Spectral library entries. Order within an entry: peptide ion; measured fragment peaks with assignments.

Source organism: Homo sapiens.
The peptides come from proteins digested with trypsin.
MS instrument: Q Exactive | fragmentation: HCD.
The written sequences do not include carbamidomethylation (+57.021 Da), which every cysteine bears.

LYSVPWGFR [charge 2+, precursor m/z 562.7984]
(662.341 999) = y5+
(848.441 803) = y7+
(249.160 564) = a2+
(136.076 510) = imm(Y)
(346.176 370) = b3-H2O+
(277.155 260) = b2+
(645.313 158) = y5-NH3+
(364.187 130) = b3+
(294.181 126)
(1011.507 123) = y8+
(520.350 116)
(331.674 102) = y5++
(761.410 94) = y6+
(175.119 89) = y1+
(270.181 74)
(565.290 71) = y4+
(284.139 60) = int(PW)
(417.249 56)
(256.144 51) = int(PW-CO)
(379.209 49) = y3+
(341.161 40) = int(PWG)
(407.266 38)
(812.390 38)
(129.103 37)
(159.113 34) = int(SV-CO)
(251.103 34) = int(YS)
(460.234 34)
(147.113 33)
(602.307 31)
(548.264 31) = y4-NH3+
(159.092 30) = imm(W)
(441.297 29)
(445.245 29) = b4-H2O+
(157.097 28)
(141.103 26)
(362.182 26) = y3-NH3+
(536.284 25)
(665.324 24)
(644.332 24)
(488.229 24) = int(PWGF)
(201.124 22)
(233.092 22) = int(YS-H2O)
(173.129 20)
(830.431 18) = y7-H2O+
(130.065 18)
(227.176 18)
(304.167 18)
(125.071 17)
(233.165 16)
(187.108 16) = int(SV)
(158.093 16) = y1-NH3+
(305.160 16) = y2-NH3+
(322.186 15) = y2+
(546.330 15)
(925.481 14)
(296.197 14)
(130.087 14)
(628.293 14)
Chance of being right: 0.99

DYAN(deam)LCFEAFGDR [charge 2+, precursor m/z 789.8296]
(251.103 999) = a2+
(1001.415 635) = y8+
(279.098 503) = b2+
(841.384 441) = y7+
(1229.526 332) = y10+
(175.119 273) = y1+
(565.273 273) = y5+
(1114.499 262) = y9+
(694.316 243) = y6+
(778.375 219)
(465.162 203) = b4+
(777.371 202)
(350.135 191) = b3+
(1300.564 174) = y11+
(347.167 173) = y3+
(800.356 155)
(494.237 152) = y4+
(136.076 145) = imm(Y)
(799.353 138)
(761.348 99)
(760.344 69)
(783.331 69)
(782.332 65)
(288.203 61)
(735.368 60)
(734.369 55)
(781.385 53)
(578.243 50) = b5+
(437.148 47) = int(CFE)
(984.388 45) = y8-NH3+
(643.251 43)
(201.124 42) = int(N(deam)L-CO)
(233.092 41)
(133.043 38) = imm(C(cam))
(725.876 37)
(274.121 37) = int(LC)
(477.213 35) = y4-NH3+
(550.247 35) = a5+
(159.092 35)
(389.148 33) = int(N(deam)LC)
(722.299 32)
(332.125 30) = b3-H2O+
(290.146 30) = y2+
(330.142 30) = y3-NH3+
(757.350 30)
(319.166 29)
(191.082 29)
(308.106 29) = int(CF)
(626.222 28)
(447.155 28) = b4-H2O+
(1212.515 28)
(229.118 27) = int(N(deam)L)
(158.092 27) = y1-NH3+
(508.187 26) = int(CFEA)
(1228.544 26)
(348.164 25)
(418.196 25)
(739.322 25)
(533.229 25)
(676.305 24) = y6-H2O+
(300.156 24) = int(AN(deam)L)
(299.172 24)
(627.234 23)
(235.108 23) = int(YA)
Chance of being right: 0.99